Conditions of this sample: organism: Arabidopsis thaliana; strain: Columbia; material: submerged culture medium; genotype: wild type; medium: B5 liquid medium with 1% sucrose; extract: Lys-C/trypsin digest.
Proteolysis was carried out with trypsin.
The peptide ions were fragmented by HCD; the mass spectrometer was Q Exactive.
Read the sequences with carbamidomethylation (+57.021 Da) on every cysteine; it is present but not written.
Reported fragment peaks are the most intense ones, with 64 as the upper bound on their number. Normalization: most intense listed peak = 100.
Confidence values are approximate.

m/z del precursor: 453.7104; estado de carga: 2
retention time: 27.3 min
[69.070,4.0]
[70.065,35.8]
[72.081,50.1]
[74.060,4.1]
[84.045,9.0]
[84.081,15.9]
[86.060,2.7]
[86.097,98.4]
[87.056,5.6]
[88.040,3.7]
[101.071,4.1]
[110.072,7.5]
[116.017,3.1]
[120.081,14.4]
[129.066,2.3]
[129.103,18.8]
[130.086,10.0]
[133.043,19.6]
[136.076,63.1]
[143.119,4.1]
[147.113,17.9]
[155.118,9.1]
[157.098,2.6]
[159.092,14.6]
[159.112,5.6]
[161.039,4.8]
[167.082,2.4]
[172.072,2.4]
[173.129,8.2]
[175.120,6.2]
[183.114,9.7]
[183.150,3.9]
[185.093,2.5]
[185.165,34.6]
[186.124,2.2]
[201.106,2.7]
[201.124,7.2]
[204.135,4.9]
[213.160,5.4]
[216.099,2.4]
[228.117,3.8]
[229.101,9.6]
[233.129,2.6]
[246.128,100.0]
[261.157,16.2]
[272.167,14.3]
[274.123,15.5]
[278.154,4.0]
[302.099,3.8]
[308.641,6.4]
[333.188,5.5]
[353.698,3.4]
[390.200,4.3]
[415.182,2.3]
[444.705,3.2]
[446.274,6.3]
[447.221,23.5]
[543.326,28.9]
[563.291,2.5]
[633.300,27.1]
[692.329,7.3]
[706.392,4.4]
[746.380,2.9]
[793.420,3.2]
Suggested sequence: CLWGEGGK, probability 99%
Explained intensity: 50%
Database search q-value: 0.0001
Source protein: Defensin-like protein 196 (ATTI4, Q8RYE7)
Residues whose order the peaks leave open: none
Annotation: {"Imm-E-H2O": 84.045, "Imm-K-NH3": 84.081, "Imm-L/I": 86.097, "y1-H2O": 129.103, "y1-NH3": 130.086, "a1": 133.043, "y1": 147.113, "Imm-W": 159.092, "y2-H2O": 186.124, "y2": 204.135, "a2": 246.128, "y3": 261.157, "b2": 274.123, "y6-NH3++": 308.641, "y4": 390.200, "precursor-H2O++": 444.705, "y5": 447.221, "y6": 633.300, "y7": 746.380}